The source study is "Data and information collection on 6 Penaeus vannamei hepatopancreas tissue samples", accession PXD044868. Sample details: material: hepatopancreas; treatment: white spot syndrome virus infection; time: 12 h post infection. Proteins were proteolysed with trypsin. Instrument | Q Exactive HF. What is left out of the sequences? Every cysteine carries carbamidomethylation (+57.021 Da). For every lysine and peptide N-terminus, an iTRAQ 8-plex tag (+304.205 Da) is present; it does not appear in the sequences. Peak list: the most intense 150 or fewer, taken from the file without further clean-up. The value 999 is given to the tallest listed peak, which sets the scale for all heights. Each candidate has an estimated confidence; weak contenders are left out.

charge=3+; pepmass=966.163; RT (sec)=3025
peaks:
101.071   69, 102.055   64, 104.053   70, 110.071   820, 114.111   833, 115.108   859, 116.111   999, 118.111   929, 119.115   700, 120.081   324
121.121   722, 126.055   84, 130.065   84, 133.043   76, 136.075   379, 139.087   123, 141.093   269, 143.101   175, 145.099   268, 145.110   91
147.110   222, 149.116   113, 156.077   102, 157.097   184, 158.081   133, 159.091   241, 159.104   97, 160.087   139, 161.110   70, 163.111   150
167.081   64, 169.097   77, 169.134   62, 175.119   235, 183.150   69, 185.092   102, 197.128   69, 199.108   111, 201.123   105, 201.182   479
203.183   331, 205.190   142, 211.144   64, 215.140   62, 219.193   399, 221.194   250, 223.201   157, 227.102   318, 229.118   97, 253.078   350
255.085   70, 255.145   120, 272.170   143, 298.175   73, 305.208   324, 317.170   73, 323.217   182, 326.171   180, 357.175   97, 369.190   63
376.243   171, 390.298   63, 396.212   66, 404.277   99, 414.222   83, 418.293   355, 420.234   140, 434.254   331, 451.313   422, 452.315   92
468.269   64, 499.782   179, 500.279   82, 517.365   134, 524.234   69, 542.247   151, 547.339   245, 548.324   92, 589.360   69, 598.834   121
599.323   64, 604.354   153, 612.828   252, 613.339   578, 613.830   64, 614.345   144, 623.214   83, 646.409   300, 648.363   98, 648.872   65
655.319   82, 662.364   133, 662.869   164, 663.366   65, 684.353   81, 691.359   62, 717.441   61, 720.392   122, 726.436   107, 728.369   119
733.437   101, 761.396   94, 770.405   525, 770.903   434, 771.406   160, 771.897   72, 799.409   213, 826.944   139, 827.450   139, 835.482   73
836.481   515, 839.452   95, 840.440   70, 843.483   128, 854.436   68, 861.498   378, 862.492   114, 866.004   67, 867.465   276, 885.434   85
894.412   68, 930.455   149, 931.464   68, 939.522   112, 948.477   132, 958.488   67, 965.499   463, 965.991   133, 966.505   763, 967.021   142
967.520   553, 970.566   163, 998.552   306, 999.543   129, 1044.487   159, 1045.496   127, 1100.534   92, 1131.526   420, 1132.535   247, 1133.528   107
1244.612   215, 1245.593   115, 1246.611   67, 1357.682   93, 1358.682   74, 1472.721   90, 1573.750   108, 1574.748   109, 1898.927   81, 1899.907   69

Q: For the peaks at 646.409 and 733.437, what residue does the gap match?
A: Peak-to-peak difference 87.028; matches serine (S), residue mass 87.032.

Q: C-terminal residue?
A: Arginine [R].

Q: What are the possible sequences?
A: ELVSQHPEVTDLLSNMADVQNPR [very high]

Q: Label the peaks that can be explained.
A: y1 = 175.119 | y2 = 272.170 | y5 = 613.339 | y6 = 728.369 | y7 = 799.409 | y8 = 930.455 | y9 = 1044.487 | y10 = 1131.526 | y11 = 1244.612 | y12 = 1357.682 | y13 = 1472.721 | y14 = 1573.750 | y17 = 1898.927 | b1 = 434.254 | b2 = 547.339 | b3 = 646.409 | b4 = 733.437 | b5 = 861.498 | b6 = 998.552 | b6 2+ = 499.782 | b8 2+ = 612.828 | b9 2+ = 662.364 | b11 2+ = 770.405 | b12 2+ = 826.944 | y2-NH3 = 255.145 | y3-NH3 = 369.190 | b5-H2O = 843.483 | b11-H2O 2+ = 761.396 | a6 = 970.566 | internal-PEV = 326.171 | internal-PEVTD = 542.247 | imm. Q = 101.071 | imm. E = 102.055 | imm. M = 104.053 | imm. H = 110.071 | tag reporter = 114.111 | tag reporter = 115.108 | tag reporter = 116.111 | tag reporter = 118.111 | tag reporter = 119.115 | tag reporter = 121.121 | b6 2+ 13C = 500.279 | y5 13C = 614.345 | b9 2+ 13C = 662.869 | b9 2+ 13C2 = 663.366 | b11 2+ 13C = 770.903 | b11 2+ 13C2 = 771.406 | b12 2+ 13C = 827.450 | y8 13C = 931.464 | y9 13C = 1045.496 | y10 13C = 1132.535 | y12 13C = 1358.682 | y14 13C = 1574.748

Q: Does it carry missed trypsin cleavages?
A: There are none.

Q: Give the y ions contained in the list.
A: y1, y2, y5, y6, y7, y8, y9, y10, y11, y12, y13, y14 and y17.

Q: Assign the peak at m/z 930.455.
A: For m/z 930.455, the assignment is y8: the last 8 residues (MADVQNPR), charge 1+.

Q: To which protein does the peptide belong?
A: MMS19 nucleotide excision repair protein (C7M84_019522, A0A3R7QZV7), residues 670 to 692.